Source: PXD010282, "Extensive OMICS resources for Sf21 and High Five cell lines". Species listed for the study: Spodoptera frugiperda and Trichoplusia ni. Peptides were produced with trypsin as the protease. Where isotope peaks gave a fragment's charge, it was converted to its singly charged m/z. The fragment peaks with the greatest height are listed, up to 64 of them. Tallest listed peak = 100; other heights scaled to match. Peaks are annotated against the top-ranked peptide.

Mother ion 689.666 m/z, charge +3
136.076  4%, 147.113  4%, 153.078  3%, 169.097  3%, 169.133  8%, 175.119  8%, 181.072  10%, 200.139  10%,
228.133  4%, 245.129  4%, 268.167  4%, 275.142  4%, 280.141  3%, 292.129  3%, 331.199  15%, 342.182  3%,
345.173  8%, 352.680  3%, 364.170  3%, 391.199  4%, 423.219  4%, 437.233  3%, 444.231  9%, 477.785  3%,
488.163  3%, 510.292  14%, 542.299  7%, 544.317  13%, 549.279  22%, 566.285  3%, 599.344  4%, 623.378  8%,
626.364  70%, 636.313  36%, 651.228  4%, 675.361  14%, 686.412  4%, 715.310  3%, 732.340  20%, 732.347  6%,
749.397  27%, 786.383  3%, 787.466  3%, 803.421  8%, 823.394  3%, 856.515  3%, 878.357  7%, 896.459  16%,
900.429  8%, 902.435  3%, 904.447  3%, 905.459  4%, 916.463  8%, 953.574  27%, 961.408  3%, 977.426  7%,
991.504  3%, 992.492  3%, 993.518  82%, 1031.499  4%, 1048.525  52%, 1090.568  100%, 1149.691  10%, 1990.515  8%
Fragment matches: {"175.12": "y(1)", "549.28": "y(5)", "275.14": "y(5)++", "636.31": "y(6)", "749.40": "y(7)", "896.46": "y(8)", "993.52": "y(9)", "1090.57": "y(10)", "228.13": "b(2)", "391.20": "b(3)", "878.36": "b(7)", "977.43": "b(8)", "200.14": "a(2)", "245.13": "PF internal", "292.13": "YQ internal", "342.18": "PPF internal", "488.16": "QDED internal", "542.30": "PPFIS internal", "136.08": "Y immonium"}
Best candidate: NLYQDEDVPPFISPYGGR 0.99
Modified residues: none
Monoisotopic mass: 2065.9745 Da
Share of listed intensity explained: 47%
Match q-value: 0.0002
Neutral mass: 2065.976 Da